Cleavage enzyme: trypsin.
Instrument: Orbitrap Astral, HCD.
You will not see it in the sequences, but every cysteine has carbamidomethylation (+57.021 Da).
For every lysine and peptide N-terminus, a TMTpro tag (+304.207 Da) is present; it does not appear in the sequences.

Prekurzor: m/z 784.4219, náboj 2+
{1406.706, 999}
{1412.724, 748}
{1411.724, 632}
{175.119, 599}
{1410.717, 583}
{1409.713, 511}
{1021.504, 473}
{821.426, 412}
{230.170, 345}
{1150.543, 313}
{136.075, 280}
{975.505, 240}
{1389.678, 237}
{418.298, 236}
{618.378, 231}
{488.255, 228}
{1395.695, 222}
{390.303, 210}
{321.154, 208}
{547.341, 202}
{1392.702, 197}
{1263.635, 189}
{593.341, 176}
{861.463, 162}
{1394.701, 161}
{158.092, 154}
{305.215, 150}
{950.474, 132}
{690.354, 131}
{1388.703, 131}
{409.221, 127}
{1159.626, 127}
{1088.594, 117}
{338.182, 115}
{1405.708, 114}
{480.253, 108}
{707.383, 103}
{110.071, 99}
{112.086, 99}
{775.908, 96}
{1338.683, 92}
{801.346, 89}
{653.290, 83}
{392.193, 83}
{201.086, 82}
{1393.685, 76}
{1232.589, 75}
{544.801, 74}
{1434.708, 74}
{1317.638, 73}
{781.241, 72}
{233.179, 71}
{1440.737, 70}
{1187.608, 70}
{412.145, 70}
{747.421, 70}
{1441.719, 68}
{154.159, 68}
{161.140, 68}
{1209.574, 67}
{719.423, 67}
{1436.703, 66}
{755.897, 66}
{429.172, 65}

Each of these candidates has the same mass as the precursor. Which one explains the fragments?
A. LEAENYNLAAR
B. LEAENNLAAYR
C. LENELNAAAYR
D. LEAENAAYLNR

Answer: B

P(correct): 0.99
Peak labels: 175.12 is y1, 338.18 is y2, 409.22 is y3, 480.25 is y4, 593.34 is y5, 707.38 is y6, 821.43 is y7, 950.47 is y8, 1021.50 is y9, 1150.54 is y10, 418.30 is b1, 547.34 is b2, 618.38 is b3, 747.42 is b4, 861.46 is b5, 975.51 is b6, 1088.59 is b7, 1159.63 is b8, 158.09 is y1-NH3, 321.15 is y2-NH3, 392.19 is y3-NH3, 690.35 is y6-NH3, 390.30 is a1, 719.42 is a4, 775.91 is precursor-NH3++, 201.09 is internal EA, 429.17 is internal AENN, 112.09 is immonium R-NH3, 136.08 is immonium Y, 305.22 is intact tag